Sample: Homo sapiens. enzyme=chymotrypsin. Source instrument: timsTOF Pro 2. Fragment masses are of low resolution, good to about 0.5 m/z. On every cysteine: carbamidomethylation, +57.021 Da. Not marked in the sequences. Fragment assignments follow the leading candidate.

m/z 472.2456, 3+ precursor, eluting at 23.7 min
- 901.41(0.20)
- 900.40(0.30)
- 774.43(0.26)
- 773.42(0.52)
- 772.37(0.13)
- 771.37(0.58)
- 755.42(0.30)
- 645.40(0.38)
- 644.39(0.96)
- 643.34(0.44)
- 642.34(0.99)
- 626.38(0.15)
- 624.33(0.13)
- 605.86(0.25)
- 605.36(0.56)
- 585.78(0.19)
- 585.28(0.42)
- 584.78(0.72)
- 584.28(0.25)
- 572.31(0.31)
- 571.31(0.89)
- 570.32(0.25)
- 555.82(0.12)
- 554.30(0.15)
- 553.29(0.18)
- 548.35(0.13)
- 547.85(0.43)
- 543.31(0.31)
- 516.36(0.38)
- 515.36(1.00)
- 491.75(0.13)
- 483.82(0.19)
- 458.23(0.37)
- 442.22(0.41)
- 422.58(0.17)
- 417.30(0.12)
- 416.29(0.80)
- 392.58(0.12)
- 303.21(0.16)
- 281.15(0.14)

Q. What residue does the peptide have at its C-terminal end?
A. That is leucine or isoleucine (L/I).

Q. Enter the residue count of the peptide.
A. 12 residues.

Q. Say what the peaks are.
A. {"416.29": "y3", "515.36": "y4", "644.39": "y5", "773.42": "y6", "458.23": "b4", "571.31": "b5", "771.37": "b7", "900.40": "b8", "626.38": "y5-H2O", "553.29": "b5-H2O", "624.33": "b6-H2O", "642.34": "b6 or b11(2+)", "417.30": "y3 M+1", "516.36": "y4 M+1", "572.31": "b5 M+1", "645.40": "y5 M+1", "772.37": "b7 M+1", "774.43": "y6 M+1", "901.41": "b8 M+1"}

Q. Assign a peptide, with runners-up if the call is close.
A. ERDGLAEEVQRL
Conf.: high, 99%